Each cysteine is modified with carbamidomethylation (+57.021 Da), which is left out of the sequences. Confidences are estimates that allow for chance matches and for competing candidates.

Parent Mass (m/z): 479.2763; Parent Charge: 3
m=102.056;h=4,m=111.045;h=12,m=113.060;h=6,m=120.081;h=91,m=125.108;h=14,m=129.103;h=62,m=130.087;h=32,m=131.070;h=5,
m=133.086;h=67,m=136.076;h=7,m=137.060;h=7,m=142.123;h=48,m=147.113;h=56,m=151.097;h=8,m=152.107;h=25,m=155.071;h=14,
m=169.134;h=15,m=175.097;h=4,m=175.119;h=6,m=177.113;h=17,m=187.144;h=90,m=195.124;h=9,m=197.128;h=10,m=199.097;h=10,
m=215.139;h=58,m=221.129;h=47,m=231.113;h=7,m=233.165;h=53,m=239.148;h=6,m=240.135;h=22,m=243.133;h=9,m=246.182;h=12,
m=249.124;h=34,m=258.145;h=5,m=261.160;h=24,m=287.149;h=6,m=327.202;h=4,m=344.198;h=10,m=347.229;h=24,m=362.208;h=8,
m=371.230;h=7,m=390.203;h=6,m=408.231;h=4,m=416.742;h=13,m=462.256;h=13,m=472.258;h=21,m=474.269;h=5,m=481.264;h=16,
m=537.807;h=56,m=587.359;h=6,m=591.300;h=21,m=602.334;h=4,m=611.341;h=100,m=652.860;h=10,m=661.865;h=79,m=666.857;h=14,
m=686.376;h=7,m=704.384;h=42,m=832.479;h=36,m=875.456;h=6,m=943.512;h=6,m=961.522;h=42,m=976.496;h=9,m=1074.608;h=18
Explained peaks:
  611.34 y10²⁺
  120.08 immonium F
  187.14 a2
  661.87 y11²⁺
  129.10 y1-H2O
  215.14 b2
  147.11 y1
  537.81 y9²⁺
  233.17 FL-CO internal
  221.13 TF-CO internal
  961.52 y8
  704.38 y6
  832.48 y7
  249.12 TF internal
  130.09 y1-NH3
  347.23 y3
  261.16 FL internal
  240.14 EK-H2O internal
  591.30 y5
  472.26 y8-H2O²⁺
  1074.61 y9
  481.26 y8²⁺
  416.74 y7²⁺
  462.26 y4
  246.18 y2
  344.20 b3-H2O
  652.86 y11-H2O²⁺
  197.13 b2-H2O
  243.13 LE internal
  362.21 b3
  686.38 y6-H2O
  371.23 LEK internal
  231.11 TF-H2O internal
  943.51 y8-H2O
  287.15 y5-H2O²⁺
  390.20 FLE internal
  258.15 EK internal
  602.33 y10-H2O²⁺
  102.06 immonium E
  408.23 y7-NH3²⁺
Likeliest peptide: LTFLEKLEDTVK
ID confidence: 0.99
Competing matches: none
Mods: none
Calculated monoisotopic mass: 1434.7970 Da
Explained intensity: 78%
Bonds covered: 11 of 11
Organism: Homo sapiens
Neutral mass: 1434.807 Da
Order taken from the database: none

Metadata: Species: Homo sapiens. Sample conditions: strain: HUVEC; material: endothelial cell lysate immunoprecipitate; treatment: VEGF; time: 60 min; method: nanoLC-MS/MS Q Exactive, label-free DDA. The method of fragmentation was HCD.